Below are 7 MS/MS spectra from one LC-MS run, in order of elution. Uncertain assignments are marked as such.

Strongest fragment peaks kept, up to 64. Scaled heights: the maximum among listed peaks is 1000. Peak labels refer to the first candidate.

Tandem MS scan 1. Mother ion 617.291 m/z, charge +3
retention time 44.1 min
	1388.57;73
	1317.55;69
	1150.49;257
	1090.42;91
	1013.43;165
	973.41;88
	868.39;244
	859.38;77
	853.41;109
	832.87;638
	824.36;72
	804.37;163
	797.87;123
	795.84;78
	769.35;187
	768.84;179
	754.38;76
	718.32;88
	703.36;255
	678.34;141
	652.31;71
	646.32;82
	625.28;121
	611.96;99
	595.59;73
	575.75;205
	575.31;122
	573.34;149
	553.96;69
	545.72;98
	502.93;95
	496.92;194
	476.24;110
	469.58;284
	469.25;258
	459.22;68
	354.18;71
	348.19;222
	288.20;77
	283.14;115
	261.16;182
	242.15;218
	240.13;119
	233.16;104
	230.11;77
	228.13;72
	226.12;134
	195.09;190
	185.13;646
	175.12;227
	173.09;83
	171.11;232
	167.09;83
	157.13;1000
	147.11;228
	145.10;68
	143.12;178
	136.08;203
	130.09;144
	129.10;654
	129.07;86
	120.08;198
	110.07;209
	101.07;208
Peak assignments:
ion	m/z
y1 +K	147.11
y2 +N	261.16
y3 +S	348.19
y4 +Q	476.24
y5 +V	575.31
y7 +YD	853.41
y8 +C(cam)	1013.43
y9 +H	1150.49
y9++	575.75
y10++ +V	625.28
y12++ +AD	718.32
y13++ +T	768.84
y14++ +A	804.37
y15++ +G	832.87
y16++ +A	868.39
b2 +LA	185.13
b3 +G	242.15
y1-H2O	129.10
y1-NH3	130.09
y4-NH3	459.22
y4-NH3++	230.11
y14-NH3++	795.84
y15-NH3++	824.36
y16-H2O++	859.38
a2	157.13
internal-AG	129.07
internal-AT-CO	145.10
internal-AT	173.09
internal-VQ	228.13
Q immonium	101.07
H immonium	110.07
Y immonium	136.08
y13++ M+1	769.35
Top candidate: LAGATADVHC(cam)YDVQSNK picked at isotope +1
Confidence: secure

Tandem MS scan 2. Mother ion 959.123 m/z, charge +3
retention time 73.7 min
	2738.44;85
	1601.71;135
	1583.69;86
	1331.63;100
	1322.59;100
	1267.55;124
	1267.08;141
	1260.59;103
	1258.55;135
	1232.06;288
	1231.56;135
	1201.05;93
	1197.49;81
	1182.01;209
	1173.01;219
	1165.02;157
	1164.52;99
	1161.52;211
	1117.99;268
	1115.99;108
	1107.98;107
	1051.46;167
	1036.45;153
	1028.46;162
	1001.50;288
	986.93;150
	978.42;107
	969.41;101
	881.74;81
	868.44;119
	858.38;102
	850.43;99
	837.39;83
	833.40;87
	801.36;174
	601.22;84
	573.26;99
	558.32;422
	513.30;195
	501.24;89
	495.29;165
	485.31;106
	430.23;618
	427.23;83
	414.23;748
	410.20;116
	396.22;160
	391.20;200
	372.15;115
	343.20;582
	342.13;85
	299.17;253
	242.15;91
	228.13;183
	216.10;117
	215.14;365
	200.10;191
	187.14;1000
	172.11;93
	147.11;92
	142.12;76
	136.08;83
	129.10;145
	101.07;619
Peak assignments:
ion	m/z
y1 +K	147.11
y4 +PGE	430.23
y5 +K	558.32
y7 +GW(diox)	833.40
y9 +PA	1001.50
y9++	501.24
y10 +C(cam)	1161.52
y11 +V	1260.59
y14 +PDE	1601.71
y14++	801.36
y15++ +N	858.38
y17++ +QE	986.93
y18++ +V	1036.45
y19++ +Y	1117.99
y20++ +Q	1182.01
y21++ +V	1231.56
y22++ +A	1267.08
b2 +TL	215.14
b3 +Q	343.20
b4 +A	414.23
b5 +V	513.30
y1-H2O	129.10
y14-H2O	1583.69
y17-NH3++	978.42
y20-H2O++	1173.01
y22-NH3++	1258.55
y23-NH3++	1322.59
b4-H2O	396.22
b5-H2O	495.29
a2	187.14
a5	485.31
internal-QA-CO	172.11
internal-QA	200.10
internal-VQ	228.13
internal-LQ	242.15
internal-QAV	299.17
internal-PDE	342.13
internal-QEN	372.15
internal-VQY	391.20
internal-QAVQ	427.23
internal-PDEVC(cam)	601.22
Q immonium	101.07
Y immonium	136.08
y21++ M+1	1232.06
Top candidate: TLQAVQYVQENPDEVC(cam)PAGW(diox)KPGEK
Confidence: probable

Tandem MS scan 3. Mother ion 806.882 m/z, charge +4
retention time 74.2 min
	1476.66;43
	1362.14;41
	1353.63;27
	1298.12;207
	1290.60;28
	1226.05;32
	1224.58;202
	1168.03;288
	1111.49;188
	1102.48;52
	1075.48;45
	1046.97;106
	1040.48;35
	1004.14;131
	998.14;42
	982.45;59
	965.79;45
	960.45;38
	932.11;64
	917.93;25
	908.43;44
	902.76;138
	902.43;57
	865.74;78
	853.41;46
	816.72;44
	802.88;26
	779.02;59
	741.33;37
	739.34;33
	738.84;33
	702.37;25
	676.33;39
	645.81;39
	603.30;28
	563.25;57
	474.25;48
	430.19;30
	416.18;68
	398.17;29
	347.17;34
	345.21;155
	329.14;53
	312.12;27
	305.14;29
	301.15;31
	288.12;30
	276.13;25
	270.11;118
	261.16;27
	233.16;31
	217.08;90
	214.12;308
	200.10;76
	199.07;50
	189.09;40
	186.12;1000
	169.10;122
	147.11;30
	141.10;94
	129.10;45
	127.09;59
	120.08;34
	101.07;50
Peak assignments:
ion	m/z
y1 +K	147.11
y3 +PT	345.21
y4 +E	474.25
y5 +E	603.30
y6 +V	702.37
y8 +EE	960.45
y9 +D	1075.48
y11 +SK	1290.60
y11++	645.81
y13 +GE	1476.66
y13++	738.84
y14++ +K	802.88
y15++ +T	853.41
y16++ +E	917.93
y17++ +E	982.45
y18++ +E	1046.97
y19++ +E	1111.49
y19+++	741.33
y20++ +L	1168.03
y20+++	779.02
y21++ +L	1224.58
y21+++	816.72
y22++ +F	1298.12
y22+++	865.74
y23++ +Q	1362.14
y23+++	908.43
y24+++ +A	932.11
y25+++ +T	965.79
y26+++ +D	1004.14
b2 +NV	214.12
b3 +D	329.14
b4 +T	430.19
y1-H2O	129.10
y19-H2O++	1102.48
y23-NH3++	1353.63
b3-NH3	312.12
a2	186.12
a3	301.15
internal-DT-CO	189.09
internal-DT-H2O	199.07
internal-AQ	200.10
internal-DT	217.08
internal-FL-CO	233.16
internal-FL	261.16
internal-DTA-H2O	270.11
internal-QF	276.13
internal-DTA	288.12
internal-AQF	347.17
internal-DTAQ	416.18
Q immonium	101.07
F immonium	120.08
y13++ M+1	739.34
Top candidate: NVDTAQFLLEEEETKGESKDEEVEEPTK picked at isotope +1
Confidence: secure

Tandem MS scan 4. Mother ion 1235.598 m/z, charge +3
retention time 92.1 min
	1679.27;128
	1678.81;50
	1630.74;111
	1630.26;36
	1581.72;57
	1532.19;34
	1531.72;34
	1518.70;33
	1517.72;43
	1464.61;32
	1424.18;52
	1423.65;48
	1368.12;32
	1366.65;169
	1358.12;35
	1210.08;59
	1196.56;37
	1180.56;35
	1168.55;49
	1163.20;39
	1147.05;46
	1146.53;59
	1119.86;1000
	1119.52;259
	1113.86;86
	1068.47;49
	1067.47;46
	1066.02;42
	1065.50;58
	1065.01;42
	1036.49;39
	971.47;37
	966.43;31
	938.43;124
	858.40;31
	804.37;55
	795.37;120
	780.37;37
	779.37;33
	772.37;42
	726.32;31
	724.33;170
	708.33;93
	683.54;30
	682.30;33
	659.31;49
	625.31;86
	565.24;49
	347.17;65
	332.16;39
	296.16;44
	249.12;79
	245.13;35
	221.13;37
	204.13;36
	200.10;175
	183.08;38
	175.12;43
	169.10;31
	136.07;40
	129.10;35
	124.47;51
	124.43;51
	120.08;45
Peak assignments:
ion	m/z
y2 +GK	204.13
y5 +C(cam)SN	565.24
y8 +PYL	938.43
y9 +E	1067.47
y10 +I	1180.56
y11++ +H	659.31
y13 +AE	1517.72
y19++	1036.49
y20++ +G	1065.01
y21++ +Y	1146.53
y25++	1366.65
y29++	1581.72
y30++ +P	1630.26
y31++ +P	1678.81
y31+++	1119.52
y32+++ +F	1168.55
b2 +AQ	200.10
b3 +F	347.17
b8	858.40
b9 +L	971.47
y1-H2O	129.10
y25-NH3++	1358.12
b2-NH3	183.08
internal-PPT	296.16
internal-PPTSEL	625.31
F immonium	120.08
Y immonium	136.07
y9 M+1	1068.47
y31+++ M+1	1119.86
Top candidate: AQFPPTSELPEDVYGPATALTAEHIEPYLC(cam)SNGK picked at isotope +2
Confidence: probable

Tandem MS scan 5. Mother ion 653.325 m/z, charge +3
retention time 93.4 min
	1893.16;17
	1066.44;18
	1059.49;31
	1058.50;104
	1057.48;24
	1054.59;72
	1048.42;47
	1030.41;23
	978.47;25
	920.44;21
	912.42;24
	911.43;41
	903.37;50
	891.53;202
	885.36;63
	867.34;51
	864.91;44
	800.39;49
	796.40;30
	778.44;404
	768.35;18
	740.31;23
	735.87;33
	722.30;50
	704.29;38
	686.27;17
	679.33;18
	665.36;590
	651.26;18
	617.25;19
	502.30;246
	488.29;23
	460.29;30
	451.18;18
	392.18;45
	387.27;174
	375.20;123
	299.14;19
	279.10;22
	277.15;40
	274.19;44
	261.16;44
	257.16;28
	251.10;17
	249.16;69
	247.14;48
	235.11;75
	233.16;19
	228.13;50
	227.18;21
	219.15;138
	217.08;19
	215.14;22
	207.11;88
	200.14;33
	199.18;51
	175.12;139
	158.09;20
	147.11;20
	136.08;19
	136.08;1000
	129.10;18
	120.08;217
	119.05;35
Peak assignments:
ion	m/z
y1 +R	175.12
y2 +V	274.19
y3 +I	387.27
y4 +D	502.30
y5 +Y	665.36
y6 +L	778.44
y7 +L	891.53
y8 +Y	1054.59
b2 +YA	235.11
b4 +TD	451.18
b7 +TTS	740.31
b8 +Y	903.37
b9 +Y	1066.44
y1-NH3	158.09
y2-NH3	257.16
b7-H2O	722.30
b8-H2O	885.36
b9-H2O	1048.42
a2	207.11
internal-LL-CO	199.18
internal-TD	217.08
internal-LL	227.18
internal-YL-CO	249.16
internal-SY	251.10
internal-YL	277.15
internal-YD	279.10
internal-LYD	392.18
Y immonium	136.08
Top candidate: YATDTTSYYLLYDIVR picked at isotope +1
Confidence: secure

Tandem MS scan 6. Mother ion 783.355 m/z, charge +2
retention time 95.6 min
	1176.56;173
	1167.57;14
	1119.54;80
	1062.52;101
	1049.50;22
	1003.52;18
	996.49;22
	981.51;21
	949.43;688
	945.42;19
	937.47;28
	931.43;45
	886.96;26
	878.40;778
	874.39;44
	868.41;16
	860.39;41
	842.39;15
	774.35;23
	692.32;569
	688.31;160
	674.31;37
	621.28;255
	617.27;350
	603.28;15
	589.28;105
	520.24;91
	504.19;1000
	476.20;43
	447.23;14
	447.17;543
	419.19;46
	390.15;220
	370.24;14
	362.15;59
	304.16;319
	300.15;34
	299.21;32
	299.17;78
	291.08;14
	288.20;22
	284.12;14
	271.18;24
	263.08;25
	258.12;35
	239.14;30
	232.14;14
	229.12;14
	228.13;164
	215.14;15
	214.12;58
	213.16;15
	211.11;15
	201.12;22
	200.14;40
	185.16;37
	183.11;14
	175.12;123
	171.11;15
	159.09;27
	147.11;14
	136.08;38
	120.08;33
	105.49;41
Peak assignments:
ion	m/z
y1 +R	175.12
y2 +E	304.16
y3 +D	419.19
y4 +T	520.24
y5 +T	621.28
y6 +A	692.32
y7 +W	878.40
y8 +A	949.43
y9 +L	1062.52
y10 +G	1119.54
y11 +G	1176.56
b2 +C(pyrocam)F	291.08
b3 +V	390.15
b4 +G	447.17
b5 +G	504.19
b6 +L	617.27
b7 +A	688.31
b8 +W	874.39
b9 +A	945.42
y5-H2O	603.28
y6-H2O	674.31
y7-H2O	860.39
y8-H2O	931.43
a2	263.08
a3	362.15
a5	476.20
a6	589.28
parent-H2O++	774.35
internal-GL	171.11
internal-VGG	214.12
internal-GGL	228.13
internal-AW	258.12
internal-GGLA	299.17
F immonium	120.08
W immonium	159.09
Top candidate: C(pyrocam)FVGGLAWATTDER
Confidence: favoured

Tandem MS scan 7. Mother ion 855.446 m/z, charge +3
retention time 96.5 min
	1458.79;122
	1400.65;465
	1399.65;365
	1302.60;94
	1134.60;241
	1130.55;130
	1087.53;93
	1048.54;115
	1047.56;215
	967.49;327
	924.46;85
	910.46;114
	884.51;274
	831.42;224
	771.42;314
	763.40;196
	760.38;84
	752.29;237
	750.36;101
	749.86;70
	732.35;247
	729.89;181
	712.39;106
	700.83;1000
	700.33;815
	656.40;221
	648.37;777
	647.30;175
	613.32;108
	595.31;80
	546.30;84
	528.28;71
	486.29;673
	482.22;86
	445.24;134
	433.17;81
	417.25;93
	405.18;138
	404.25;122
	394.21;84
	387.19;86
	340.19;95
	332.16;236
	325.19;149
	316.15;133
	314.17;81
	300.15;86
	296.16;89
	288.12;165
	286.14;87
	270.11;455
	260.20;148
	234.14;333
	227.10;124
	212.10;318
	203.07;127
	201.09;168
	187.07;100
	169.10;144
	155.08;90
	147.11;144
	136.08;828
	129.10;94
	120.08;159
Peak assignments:
ion	m/z
y1 +K	147.11
y2 +I	260.20
y4 +PE	486.29
y6 +GL	656.40
y7 +D	771.42
y8 +L	884.51
y10 +SY	1134.60
y13 +PNL	1458.79
y13++	729.89
b2 +EA	201.09
b3 +I	314.17
b6 +EGL	613.32
b7 +V	712.39
y1-H2O	129.10
y17-NH3++	967.49
b3-H2O	296.16
b6-H2O	595.31
b9-H2O	924.46
b10-H2O	1087.53
internal-LDG	286.14
internal-IEG	300.15
internal-PNL	325.19
internal-LPE	340.19
Y immonium	136.08
Top candidate: EAIEGLVETYPNLSYLDGLPEIK picked at isotope +1
Confidence: secure

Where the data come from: Biological source: Marchantia polymorpha. Sample details: run type: fraction series; material: thallus with rhizoids; pooled conditions: Tak-1, Tak-2, Mpfer-1, Mpmri-1; extract: strong cation exchange fractionation; fraction: SCX fraction 7. Protease used: trypsin. Spectra from Q Exactive Plus, fragmentation method HCD.